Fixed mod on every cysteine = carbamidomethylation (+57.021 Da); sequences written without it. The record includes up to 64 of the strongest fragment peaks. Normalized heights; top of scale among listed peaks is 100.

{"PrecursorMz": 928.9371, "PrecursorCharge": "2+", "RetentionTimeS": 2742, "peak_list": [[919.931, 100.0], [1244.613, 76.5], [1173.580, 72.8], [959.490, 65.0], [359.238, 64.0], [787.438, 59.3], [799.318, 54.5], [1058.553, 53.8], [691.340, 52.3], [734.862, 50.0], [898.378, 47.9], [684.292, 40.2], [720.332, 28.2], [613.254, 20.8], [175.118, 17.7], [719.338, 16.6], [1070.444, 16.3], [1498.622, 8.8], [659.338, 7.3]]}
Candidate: ASTESHADVGDKANDALR
Match probability: 0.99
PTMs: none
Elemental formula: C74H121N25O31
Intensity explained: 93%
Bond coverage: 10 of 17
Organism: Pseudomonas putida
Fragment matches:
175.12 → y1 +R
359.24 → y3 +AL
659.34 → y6 +AND
787.44 → y7 +K
959.49 → y9 +GD
1058.55 → y10 +V
1173.58 → y11 +D
1244.61 → y12 +A
691.34 → y13++ +H
734.86 → y14++ +S
613.25 → b6
684.29 → b7 +A
799.32 → b8 +D
898.38 → b9 +V
1498.62 → b15
919.93 → p-H2O++

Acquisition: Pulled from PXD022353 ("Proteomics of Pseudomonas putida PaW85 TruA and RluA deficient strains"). The origin of the sample is Pseudomonas putida KT2440. Recorded for this sample: strain: PaW85 (KT2440 isogenic); material: whole cells; genotype: rluA deletion; medium: M9 glucose + casamino acids; time: mid-log phase. Enzymatic digestion was performed using trypsin. Run on LTQ Orbitrap XL.